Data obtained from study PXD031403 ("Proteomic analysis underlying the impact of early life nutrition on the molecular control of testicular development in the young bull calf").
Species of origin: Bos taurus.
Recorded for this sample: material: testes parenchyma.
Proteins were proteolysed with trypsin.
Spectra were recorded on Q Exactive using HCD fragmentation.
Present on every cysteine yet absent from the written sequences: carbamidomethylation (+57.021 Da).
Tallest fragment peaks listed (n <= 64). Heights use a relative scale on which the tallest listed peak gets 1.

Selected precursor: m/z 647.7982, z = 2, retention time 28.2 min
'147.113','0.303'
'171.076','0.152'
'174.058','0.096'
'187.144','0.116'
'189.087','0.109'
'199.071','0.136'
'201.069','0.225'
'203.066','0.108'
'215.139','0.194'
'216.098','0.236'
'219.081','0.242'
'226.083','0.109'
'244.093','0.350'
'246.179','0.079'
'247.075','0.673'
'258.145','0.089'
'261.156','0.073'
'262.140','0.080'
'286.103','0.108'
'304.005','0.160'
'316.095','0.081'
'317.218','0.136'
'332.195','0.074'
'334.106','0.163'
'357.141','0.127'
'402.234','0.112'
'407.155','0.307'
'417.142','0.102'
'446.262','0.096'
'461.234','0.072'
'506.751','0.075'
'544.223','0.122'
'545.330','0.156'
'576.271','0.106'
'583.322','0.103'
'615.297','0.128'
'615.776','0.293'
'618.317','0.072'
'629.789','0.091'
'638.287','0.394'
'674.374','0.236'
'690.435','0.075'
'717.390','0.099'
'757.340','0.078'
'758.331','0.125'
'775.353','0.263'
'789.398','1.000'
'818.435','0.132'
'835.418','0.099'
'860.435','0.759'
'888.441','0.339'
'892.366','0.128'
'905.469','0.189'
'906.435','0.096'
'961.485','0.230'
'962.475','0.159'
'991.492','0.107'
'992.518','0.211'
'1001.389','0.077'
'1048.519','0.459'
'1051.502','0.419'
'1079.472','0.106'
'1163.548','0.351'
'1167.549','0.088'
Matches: {"NEYLQADEANK": "near certain, 99%"}
Molecular formula: C54H83N15O22
Calculated monoisotopic mass: 1293.5837 Da
Error: -1.4 ppm
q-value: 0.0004
Protein: E3 ubiquitin-protein ligase RNF14 (RNF14, A0A3Q1LRV8)
Position in protein: 362-372
Precursor neutral mass: 1293.582 Da
Annotation: 147.113 = y1, 261.156 = y2, 332.195 = y3, 461.234 = y4, 576.271 = y5, 775.353 = y7, 888.441 = y8, 1051.502 = y9, 244.093 = b2, 407.155 = b3, 757.340 = y7-H2O, 758.331 = y7-NH3, 226.083 = b2-H2O, 216.098 = a2